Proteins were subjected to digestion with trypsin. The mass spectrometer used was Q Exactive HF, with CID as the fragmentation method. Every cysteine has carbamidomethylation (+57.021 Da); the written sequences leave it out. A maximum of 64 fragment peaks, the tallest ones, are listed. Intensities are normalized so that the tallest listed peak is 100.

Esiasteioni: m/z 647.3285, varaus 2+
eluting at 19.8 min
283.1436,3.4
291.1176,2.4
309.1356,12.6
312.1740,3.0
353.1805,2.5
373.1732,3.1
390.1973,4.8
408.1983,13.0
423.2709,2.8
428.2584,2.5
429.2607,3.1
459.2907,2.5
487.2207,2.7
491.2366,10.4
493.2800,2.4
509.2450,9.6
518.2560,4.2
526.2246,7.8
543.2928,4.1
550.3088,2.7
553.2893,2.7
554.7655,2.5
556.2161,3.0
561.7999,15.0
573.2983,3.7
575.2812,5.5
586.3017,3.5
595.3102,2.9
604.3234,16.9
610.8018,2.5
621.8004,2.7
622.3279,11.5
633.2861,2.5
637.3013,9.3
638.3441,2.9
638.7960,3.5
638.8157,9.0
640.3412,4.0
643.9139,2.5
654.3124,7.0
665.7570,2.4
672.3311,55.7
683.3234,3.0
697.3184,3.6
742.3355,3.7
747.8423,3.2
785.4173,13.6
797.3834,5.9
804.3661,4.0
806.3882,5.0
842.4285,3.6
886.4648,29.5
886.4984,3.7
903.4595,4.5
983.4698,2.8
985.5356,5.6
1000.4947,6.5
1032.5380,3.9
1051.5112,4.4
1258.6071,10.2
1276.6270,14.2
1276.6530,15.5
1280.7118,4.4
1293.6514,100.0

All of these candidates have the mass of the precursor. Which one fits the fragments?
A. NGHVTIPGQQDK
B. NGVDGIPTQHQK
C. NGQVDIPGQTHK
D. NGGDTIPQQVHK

NGHVTIPGQQDK, labeled A.

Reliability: confident, 99%
What each peak is: b3-H2O 291.1176; b3 309.1356; y3-NH3 373.1732; y3 390.1973; b4 408.1983; b5-H2O 491.2366; b5 509.2450; y4 518.2560; int(PGQQD) 526.2246; y10-NH3²⁺ 553.2893; y10²⁺ 561.7999; y5 575.2812; b6-H2O 604.3234; b6 622.3279; precursor-NH3²⁺ 638.8157; y6-H2O 654.3124; y6 672.3311; y7 785.4173; y8 886.4648; y9 985.5356; b10 1032.5380; precursor 1293.6514